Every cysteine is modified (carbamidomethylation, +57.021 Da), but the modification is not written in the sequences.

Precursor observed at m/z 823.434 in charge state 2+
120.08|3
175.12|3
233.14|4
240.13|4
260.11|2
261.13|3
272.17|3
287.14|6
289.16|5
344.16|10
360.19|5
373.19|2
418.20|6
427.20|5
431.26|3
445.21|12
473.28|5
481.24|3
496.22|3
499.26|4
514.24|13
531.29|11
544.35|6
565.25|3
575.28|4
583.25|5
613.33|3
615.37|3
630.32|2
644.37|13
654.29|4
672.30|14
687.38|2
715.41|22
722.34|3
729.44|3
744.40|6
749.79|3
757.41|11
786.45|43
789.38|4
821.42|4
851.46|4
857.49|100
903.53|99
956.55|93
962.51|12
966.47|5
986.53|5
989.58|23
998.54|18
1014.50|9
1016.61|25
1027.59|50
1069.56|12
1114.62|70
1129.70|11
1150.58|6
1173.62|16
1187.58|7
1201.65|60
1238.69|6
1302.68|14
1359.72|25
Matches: {"(+42.01)-MLGTSSAVAAALLEGGR": "secure"}
Share of listed intensity explained: 60%; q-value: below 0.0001
Fragment ions: 175.12 y1; 287.14 b2; 289.16 y3; 344.16 b3; 418.20 y4; 427.20 b4-H2O; 445.21 b4; 514.24 b5-H2O; 531.29 y5; 644.37 y6; 672.30 b7-H2O; 715.41 y7; 786.45 y8; 789.38 b8; 857.49 y9; 956.55 y10; 1027.59 y11; 1114.62 y12; 1201.65 y13; 1359.72 y15
Likely interfering peptide: GTVMQLIPYVIQGVK (2+), giving 431.26 y4; 544.35 y5; 903.53 y8; 1016.61 y9; 1129.70 y10

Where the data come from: Organisms in this study: Homo sapiens and Toxoplasma gondii RH. Sample conditions: strain: RH AP2XII-1 mAID / AP2XI-2 mAID; material: infected human foreskin fibroblast cells; genotype: AP2XII-1 and AP2XI-2 conditional double knockdown (auxin-inducible degron); treatment: indole-3-acetic acid (AP2 depletion); time: 48 h; medium: DMEM with 10% fetal bovine serum. The digesting enzyme was trypsin. Analysis was carried out on Q Exactive HF.